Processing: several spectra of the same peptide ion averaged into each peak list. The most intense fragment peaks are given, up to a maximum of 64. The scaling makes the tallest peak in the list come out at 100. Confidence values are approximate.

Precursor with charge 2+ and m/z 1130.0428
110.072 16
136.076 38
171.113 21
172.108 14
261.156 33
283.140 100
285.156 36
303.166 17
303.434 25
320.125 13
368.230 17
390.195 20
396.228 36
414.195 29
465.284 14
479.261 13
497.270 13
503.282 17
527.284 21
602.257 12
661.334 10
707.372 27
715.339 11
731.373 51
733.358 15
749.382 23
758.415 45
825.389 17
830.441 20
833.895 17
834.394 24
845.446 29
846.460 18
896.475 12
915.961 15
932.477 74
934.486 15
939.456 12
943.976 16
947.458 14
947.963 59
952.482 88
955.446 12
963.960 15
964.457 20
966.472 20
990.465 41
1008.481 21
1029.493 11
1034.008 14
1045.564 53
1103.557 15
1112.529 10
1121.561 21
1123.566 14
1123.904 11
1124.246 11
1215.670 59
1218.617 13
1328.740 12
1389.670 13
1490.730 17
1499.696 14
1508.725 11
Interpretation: SSYPGQITGN[+28.0313]M[+15.9949]IC[+57.0215]VGFLEGGK
Reliability: 90%
Labelled peaks:
261.156: y3
390.195: y4
503.282: y5
707.372: y7
966.472: y9
733.358: b7
834.394: b8
1508.725: y14-H2O
952.482: y18-H2O(2+)
1034.008: y19-H2O(2+)
320.125: b3-H2O
602.257: b6-H2O
715.339: b7-H2O
283.140: internal-PGQ
396.228: internal-PGQI
497.270: internal-PGQIT
136.076: immonium Y

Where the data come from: This one is from Escherichia coli. Fragmentation = HCD.